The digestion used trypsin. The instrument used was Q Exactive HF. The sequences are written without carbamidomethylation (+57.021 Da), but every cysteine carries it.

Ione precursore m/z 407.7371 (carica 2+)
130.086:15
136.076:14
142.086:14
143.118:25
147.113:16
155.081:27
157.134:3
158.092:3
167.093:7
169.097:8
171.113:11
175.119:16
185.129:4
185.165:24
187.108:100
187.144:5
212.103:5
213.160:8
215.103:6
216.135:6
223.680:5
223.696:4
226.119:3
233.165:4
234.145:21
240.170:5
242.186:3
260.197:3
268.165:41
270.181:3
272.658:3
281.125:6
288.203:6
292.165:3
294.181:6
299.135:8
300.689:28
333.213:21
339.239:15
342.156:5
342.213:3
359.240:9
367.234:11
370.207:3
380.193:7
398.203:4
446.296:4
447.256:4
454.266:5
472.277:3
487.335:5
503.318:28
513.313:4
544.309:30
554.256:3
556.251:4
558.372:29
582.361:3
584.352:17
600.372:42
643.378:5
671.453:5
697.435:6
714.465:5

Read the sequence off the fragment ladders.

The uncharged mass of the precursor at m/z 407.7371 (2+) is 813.460 Da.

Starting from water plus a proton (19.018), the y series reads from the C-terminus:
y1 147.113: +128.095 = K
y2 234.145: +87.032 = S
y3 333.213: +99.068 = V
y4 446.296: +113.083 = L/I
y5 503.318: +57.022 = G
y6 600.372: +97.054 = P
The whole peptide (MH+) lies 214.09 above the last y ion, matching a mass that would fit D + V

Partial sequence: <gap 214.09>PGLVSK. L = Leu or Ile.

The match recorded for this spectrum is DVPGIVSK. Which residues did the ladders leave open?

Gap 214.09 -> DV (214.095)
The peptide's calculated mass is 813.460 Da.

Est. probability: 0.99
Marked peaks: a2 (187.11); y6 (600.37); PGI internal (268.17); y5 (503.32); y6^2 (300.69); y2 (234.15); y3 (333.21); y1 (147.11); y1-NH3 (130.09); VPGI internal (367.23); b2 (215.10); y2-H2O (216.14); PGIVS internal (454.27); y4 (446.30); GIV internal (270.18); y6-H2O (582.36)